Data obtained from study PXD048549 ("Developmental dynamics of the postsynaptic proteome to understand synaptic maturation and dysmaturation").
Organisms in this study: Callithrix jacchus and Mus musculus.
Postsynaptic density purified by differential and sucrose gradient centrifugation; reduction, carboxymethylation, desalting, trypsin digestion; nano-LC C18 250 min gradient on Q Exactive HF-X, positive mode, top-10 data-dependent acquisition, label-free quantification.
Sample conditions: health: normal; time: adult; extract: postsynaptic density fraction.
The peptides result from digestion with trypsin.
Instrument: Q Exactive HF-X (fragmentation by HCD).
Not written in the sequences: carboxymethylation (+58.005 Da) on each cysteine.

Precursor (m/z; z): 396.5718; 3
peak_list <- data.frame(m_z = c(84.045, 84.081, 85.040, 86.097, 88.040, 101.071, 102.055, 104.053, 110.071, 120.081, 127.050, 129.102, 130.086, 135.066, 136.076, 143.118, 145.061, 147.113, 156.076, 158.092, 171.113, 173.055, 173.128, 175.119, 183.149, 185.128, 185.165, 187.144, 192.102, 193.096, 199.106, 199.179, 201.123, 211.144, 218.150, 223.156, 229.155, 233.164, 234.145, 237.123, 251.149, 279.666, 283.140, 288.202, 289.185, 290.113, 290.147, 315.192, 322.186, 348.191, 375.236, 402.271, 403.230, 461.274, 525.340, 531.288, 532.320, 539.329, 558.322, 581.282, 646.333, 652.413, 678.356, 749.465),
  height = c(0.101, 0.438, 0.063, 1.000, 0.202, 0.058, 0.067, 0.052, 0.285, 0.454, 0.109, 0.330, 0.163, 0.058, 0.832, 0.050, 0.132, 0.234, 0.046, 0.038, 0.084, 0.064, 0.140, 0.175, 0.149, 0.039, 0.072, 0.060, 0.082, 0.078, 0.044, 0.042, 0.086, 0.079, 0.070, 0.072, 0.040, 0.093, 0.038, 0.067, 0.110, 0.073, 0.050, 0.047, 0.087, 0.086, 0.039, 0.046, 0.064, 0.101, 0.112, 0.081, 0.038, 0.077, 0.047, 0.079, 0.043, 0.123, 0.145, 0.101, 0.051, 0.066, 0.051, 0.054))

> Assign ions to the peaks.
147.11 -> y1 +K | 234.15 -> y2 +S | 348.19 -> y3 +N | 461.27 -> y4 +L | 558.32 -> y5 +P | 279.67 -> y5^2 | 129.10 -> y1-H2O | 130.09 -> y1-NH3 | 525.34 -> b5-H2O | 84.08 -> immonium K-NH3 | 86.10 -> immonium L/I

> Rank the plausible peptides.
KLSLTSPLNSK
Posterior probability: 99%

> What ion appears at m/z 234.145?
m/z 234.145 is identified as y2, representing the last 2 residues (SK), charge 1+.